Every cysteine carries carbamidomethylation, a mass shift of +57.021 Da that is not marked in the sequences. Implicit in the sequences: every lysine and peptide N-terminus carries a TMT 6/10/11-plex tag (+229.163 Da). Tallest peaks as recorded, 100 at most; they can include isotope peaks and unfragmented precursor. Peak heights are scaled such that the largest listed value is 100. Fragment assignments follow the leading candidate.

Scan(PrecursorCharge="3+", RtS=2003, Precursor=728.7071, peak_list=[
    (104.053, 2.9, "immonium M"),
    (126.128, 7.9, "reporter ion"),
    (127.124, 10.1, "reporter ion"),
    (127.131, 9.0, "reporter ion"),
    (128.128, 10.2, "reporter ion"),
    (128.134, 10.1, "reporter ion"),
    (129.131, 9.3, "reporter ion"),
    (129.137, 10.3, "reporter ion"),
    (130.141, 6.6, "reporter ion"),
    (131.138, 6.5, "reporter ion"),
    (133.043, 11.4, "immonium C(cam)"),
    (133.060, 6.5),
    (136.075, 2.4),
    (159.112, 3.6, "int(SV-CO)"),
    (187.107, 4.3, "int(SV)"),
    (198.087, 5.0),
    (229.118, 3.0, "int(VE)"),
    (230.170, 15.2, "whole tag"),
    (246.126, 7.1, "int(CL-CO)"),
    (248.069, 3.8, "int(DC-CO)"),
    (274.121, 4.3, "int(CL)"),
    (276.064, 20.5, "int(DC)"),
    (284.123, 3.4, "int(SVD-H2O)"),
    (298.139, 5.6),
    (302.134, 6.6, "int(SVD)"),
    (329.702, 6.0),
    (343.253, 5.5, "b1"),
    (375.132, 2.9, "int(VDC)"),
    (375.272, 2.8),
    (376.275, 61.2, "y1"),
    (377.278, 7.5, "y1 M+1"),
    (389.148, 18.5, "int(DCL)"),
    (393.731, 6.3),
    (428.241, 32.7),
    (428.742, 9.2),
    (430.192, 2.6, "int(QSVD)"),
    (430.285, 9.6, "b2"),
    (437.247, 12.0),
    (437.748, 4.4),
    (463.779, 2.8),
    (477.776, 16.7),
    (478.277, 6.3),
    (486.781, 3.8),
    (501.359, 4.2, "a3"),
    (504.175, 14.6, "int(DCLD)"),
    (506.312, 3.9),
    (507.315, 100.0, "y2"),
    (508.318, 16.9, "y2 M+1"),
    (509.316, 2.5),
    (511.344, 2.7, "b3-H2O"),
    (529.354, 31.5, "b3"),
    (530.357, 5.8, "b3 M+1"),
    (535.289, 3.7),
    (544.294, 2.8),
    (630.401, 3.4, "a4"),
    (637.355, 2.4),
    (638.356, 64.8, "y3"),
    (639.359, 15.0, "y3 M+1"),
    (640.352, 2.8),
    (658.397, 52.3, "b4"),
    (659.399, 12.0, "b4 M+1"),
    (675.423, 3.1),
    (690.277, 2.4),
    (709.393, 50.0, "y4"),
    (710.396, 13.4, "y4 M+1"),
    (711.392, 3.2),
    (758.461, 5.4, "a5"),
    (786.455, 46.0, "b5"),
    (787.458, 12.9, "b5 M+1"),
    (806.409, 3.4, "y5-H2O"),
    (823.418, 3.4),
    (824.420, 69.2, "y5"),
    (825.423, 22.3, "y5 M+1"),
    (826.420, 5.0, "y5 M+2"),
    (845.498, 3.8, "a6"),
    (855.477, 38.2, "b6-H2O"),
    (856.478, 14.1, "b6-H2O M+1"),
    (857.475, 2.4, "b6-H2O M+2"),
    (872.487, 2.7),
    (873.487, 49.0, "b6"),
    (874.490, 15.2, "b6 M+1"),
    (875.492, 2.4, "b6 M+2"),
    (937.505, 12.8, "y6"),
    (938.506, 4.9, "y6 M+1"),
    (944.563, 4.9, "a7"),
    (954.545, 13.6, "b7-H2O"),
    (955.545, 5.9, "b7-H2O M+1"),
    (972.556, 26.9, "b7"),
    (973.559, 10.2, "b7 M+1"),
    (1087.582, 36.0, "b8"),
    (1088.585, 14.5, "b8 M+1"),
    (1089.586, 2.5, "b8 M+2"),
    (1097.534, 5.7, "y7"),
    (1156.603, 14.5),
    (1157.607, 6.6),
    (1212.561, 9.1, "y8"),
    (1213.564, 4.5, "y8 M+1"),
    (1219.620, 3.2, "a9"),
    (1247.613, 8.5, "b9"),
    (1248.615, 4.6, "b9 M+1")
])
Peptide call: LSVEQSVDCLDAMMK, probability 99%
PTMs: only the fixed ones
Formula: C86[13C]8H160N20[15N]2O30S3
Precursor error: -2.2 ppm
Intensity explained: 86%
Backbone bonds with an ion: 14 of 14
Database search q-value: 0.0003
Species: Chaetomium thermophilum

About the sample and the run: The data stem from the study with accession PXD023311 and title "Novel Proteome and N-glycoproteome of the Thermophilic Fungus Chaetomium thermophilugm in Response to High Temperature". Origin (species): Thermochaetoides thermophila. The sample: strain: CGMCC 3.17990; material: mycelium; medium: CCM medium; time: 3 days growth; temperature: 30, 50 and 55 °C mixed in one TMT set; fraction: 17. Proteolytic enzyme: trypsin. Instrument: Q Exactive Plus; fragmentation: HCD.